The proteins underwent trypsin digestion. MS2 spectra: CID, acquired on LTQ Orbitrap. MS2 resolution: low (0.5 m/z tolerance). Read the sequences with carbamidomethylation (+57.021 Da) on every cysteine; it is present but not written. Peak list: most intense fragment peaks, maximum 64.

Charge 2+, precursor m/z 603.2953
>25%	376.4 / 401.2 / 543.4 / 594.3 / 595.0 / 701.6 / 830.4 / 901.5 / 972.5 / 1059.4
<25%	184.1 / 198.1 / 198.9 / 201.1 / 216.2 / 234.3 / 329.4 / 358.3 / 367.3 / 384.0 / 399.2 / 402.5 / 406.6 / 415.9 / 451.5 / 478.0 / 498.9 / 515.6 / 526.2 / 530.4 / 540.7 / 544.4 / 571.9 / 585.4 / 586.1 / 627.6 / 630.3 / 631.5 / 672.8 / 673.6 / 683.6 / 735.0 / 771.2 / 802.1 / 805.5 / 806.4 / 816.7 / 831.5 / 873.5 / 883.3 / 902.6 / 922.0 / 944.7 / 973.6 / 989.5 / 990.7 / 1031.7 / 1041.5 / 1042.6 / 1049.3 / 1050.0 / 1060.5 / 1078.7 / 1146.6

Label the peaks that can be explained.
216.2 = y2-18 | 234.3 = y2 | 358.3 = y4-18 | 376.4 = y4 | 401.2 = b3 | 415.9 = b8(2+) | 451.5 = b9(2+) | 526.2 = b5-17 | 530.4 = b11(2+) | 543.4 = b5 | 544.4 = b5 M+1 | 594.3 = parent-18(2+) | 630.3 = b6 | 805.5 = y9 | 830.4 = b8 | 831.5 = b8 M+1 | 873.5 = a9 | 901.5 = b9 | 902.6 = b9 M+1 | 972.5 = b10 | 973.6 = b10 M+1 | 1041.5 = b11-18 | 1059.4 = b11 | 1060.5 = b11 M+1

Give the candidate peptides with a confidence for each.
REDAASAEAASK - 0.99